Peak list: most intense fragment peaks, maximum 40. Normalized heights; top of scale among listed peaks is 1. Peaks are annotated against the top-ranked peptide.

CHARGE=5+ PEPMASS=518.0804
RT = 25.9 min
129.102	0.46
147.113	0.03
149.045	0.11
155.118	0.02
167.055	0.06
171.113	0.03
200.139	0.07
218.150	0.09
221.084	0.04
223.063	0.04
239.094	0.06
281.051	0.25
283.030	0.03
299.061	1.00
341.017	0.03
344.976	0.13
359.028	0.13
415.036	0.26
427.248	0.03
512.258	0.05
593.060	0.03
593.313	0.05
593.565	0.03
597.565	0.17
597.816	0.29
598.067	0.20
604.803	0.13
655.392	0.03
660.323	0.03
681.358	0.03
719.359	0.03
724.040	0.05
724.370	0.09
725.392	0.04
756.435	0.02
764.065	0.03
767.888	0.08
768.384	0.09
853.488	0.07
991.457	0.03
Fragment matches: 147.113 is y1, 218.150 is y2, 604.803 is y12(2+), 719.359 is y14(2+), 767.888 is y15(2+), 512.258 is y15(3+), 764.065 is y22(3+), 200.139 is b2, 655.392 is b6, 853.488 is b8, 427.248 is b8(2+), 129.102 is y1-H2O, 660.323 is y13-NH3(2+), 768.384 is y15(2+)+i
Possible identities: {"AKPTTRPTAKPTQPGPRPGGNEEAK": "90%"}
Modified residues: none; Formula: C110H184N36O36; Theoretical neutral mass: 2585.3674 Da; Error: -0.7 ppm; Share of listed intensity explained: 27%; Taxon: Homo sapiens; Residues whose order the peaks leave open: A1-K2, T4-R6, P7-T8, A9-K10, T12-Q13, P14-E23

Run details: Sample origin: Homo sapiens. The protease here was trypsin. Tandem mass spectra were obtained by HCD.